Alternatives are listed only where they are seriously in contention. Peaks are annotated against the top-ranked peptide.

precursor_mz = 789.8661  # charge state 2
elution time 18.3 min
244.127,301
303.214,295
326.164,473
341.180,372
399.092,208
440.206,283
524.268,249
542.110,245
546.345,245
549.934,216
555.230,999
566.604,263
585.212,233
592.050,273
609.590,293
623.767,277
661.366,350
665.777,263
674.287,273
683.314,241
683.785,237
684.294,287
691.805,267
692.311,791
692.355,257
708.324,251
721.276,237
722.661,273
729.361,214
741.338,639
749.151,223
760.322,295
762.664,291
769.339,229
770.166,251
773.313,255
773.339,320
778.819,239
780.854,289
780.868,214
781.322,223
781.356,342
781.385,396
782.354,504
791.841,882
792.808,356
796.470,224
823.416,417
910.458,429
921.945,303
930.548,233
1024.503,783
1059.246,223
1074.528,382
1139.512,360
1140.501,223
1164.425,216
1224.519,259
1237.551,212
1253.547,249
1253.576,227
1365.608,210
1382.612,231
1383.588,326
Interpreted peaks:
- 303.214: y2 +KR
- 823.416: y6
- 910.458: y7 +S
- 1024.503: y8 +N
- 1139.512: y9 +D
- 1253.576: y10 +N
- 1382.612: y11 +E
- 691.805: y11++
- 741.338: y12++ +V
- 326.164: b3 +PVE
- 440.206: b4 +N
- 555.230: b5 +D
- 1365.608: y11-NH3
- 780.868: prec-H2O++
- 781.356: prec-NH3++
Leading candidate: PVENDNSYDELKR (0.99)
Modified residues: none; Calculated mass: 1577.7322 Da; Mass error: -9.2 ppm; Matched intensity: 30%; Residues whose order the peaks leave open: Y8-L11, K12-R13

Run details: The sample: organism: Macaca fascicularis; material: sperm. Digestion was done with trypsin. Acquisition was done on timsTOF Pro.